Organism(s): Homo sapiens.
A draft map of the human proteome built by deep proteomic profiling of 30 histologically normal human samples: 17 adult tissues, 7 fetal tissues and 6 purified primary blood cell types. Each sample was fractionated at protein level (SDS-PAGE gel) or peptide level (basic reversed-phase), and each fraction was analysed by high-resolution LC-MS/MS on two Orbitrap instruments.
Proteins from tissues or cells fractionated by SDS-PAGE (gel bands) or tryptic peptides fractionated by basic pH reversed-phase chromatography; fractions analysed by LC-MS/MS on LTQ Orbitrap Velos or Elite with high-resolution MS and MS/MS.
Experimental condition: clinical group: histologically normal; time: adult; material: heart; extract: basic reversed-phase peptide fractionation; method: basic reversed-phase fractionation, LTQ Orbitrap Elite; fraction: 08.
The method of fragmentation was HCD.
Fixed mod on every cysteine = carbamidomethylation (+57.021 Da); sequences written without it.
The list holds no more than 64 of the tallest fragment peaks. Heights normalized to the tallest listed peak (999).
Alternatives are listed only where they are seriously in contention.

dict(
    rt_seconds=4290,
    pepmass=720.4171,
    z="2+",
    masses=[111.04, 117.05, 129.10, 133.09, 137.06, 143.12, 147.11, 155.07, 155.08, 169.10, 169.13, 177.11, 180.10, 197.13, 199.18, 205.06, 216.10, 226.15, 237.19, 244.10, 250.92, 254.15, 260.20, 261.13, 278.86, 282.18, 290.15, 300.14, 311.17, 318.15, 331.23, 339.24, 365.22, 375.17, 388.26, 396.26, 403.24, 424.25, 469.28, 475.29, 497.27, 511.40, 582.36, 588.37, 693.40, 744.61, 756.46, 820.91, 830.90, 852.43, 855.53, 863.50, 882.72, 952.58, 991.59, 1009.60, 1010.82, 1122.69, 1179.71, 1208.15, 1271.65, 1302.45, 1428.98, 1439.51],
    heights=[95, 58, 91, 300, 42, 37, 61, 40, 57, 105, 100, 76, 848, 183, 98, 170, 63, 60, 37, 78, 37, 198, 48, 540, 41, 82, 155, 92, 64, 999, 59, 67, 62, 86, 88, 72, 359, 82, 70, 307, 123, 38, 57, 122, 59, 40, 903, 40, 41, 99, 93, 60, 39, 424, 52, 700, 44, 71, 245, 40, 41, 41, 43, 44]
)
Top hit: IM(ox)GIGPVPAISGALK
Confidence in the match: 99%
Mods: oxidation on M2 | Molecular formula: C65H114N16O18S | Explained intensity: 65% | Backbone bonds with an ion: 12 of 14 | Organism: Homo sapiens
Assigned peaks: 129.10 -> y1-H2O, 147.11 -> y1, 155.08 -> internal GP, 169.10 -> internal PA, 197.13 -> b2-CH4SO, 205.06 -> internal M(ox)G, 216.10 -> internal SGA, 254.15 -> b3-CH4SO, 260.20 -> y2, 261.13 -> b2, 282.18 -> internal PAI, 290.15 -> a3, 300.14 -> b3-H2O, 318.15 -> b3, 331.23 -> y3, 365.22 -> internal PVPA, 375.17 -> internal M(ox)GIG, 388.26 -> y4, 424.25 -> b5-CH4SO, 475.29 -> y5, 497.27 -> internal PAISGA, 588.37 -> y6, 756.46 -> y8, 855.53 -> y9, 952.58 -> y10, 991.59 -> y11-H2O, 1009.60 -> y11, 1122.69 -> y12, 1179.71 -> y13